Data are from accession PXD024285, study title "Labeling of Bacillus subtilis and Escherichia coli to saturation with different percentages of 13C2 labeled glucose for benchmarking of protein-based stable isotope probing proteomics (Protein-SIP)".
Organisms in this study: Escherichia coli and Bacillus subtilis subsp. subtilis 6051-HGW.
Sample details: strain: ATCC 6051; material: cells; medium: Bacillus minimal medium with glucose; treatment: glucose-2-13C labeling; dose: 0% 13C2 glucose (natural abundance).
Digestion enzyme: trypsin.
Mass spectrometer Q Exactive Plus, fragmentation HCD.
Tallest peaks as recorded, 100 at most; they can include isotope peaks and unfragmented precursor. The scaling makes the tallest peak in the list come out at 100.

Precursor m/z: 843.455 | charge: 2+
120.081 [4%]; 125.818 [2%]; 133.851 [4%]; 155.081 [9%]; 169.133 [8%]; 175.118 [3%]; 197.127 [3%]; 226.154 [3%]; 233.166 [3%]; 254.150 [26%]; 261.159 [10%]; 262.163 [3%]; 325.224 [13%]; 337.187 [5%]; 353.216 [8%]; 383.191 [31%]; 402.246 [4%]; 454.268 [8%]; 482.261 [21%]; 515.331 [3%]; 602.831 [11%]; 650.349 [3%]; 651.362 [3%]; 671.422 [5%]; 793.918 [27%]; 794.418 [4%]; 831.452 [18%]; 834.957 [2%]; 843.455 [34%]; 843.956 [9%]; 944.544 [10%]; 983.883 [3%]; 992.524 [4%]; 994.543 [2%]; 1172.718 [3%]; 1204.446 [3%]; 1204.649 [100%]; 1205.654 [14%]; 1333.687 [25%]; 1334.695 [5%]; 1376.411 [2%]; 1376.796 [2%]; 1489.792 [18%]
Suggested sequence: VPGVEPYIC[Carbamidomethyl]GVINLR 0.99
Molecular formula: C76H124N20O21S
Matched intensity: 89%
Backbone bonds with an ion: 11 of 14
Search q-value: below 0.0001
Protein: Chemotaxis protein CheW (cheW, P39802)
Taxon: Bacillus subtilis
Observed mass: 1684.895 Da
Ion assignments: int PG = 155.081, a2 = 169.133, y1 = 175.118, b2 = 197.127, a3 = 226.154, b3 = 254.150, a4 = 325.224, b4 = 353.216, int PGVE = 383.191, y3 = 402.246, a5 = 454.268, b5 = 482.261, y4 = 515.331, y10^2 = 602.831, y6 = 671.422, y14^2 = 793.918, y14^2 M+1 = 794.418, y7 = 831.452, parent-NH3^2 = 834.957, parent^2 = 843.455, parent^2 M+1 = 843.956, y8 = 944.544, y10 = 1204.649, y10 M+1 = 1205.654, y11 = 1333.687, y11 M+1 = 1334.695, y13 = 1489.792